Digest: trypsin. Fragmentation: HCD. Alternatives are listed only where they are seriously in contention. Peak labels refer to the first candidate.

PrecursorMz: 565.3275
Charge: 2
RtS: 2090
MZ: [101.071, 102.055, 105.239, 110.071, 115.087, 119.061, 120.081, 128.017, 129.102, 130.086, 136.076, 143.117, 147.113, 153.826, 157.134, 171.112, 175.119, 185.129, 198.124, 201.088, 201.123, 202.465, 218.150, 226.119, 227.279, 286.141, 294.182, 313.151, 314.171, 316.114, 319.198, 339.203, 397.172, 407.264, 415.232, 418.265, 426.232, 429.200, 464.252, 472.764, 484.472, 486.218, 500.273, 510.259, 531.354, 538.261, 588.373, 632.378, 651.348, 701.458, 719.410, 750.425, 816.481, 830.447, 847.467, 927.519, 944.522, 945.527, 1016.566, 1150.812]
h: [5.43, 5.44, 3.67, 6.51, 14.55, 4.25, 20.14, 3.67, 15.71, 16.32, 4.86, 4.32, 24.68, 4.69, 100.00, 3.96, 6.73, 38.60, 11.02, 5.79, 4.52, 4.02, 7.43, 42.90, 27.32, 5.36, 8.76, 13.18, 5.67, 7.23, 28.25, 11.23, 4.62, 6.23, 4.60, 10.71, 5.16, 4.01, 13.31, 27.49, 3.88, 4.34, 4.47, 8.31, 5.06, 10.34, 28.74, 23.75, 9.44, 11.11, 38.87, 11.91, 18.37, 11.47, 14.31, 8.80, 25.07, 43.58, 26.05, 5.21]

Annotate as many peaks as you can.
147.113	y1
218.150	y2
319.198	y3
418.265	y4
531.354	y5
588.373	y6
701.458	y7
816.481	y8
945.527	y9
1016.566	y10
185.129	b2
314.171	b3
429.200	b4
129.102	y1-H2O
130.086	y1-NH3
201.123	y2-NH3
927.519	y9-H2O
500.273	y10-NH3^2
157.134	a2
143.117	int. LG-CO
171.112	int. LG
201.088	int. AE
286.141	int. DLG
316.114	int. AED
102.055	imm. E

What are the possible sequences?
  IAEDLGLVTAK [99%]

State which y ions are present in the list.
y1, y2, y3, y4, y5, y6, y7, y8, y9 and y10.

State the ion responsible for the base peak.
The ion a2 accounts for m/z 157.134: the first 2 residues (IA), charge 1+, minus CO.

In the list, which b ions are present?
b2, b3 and b4.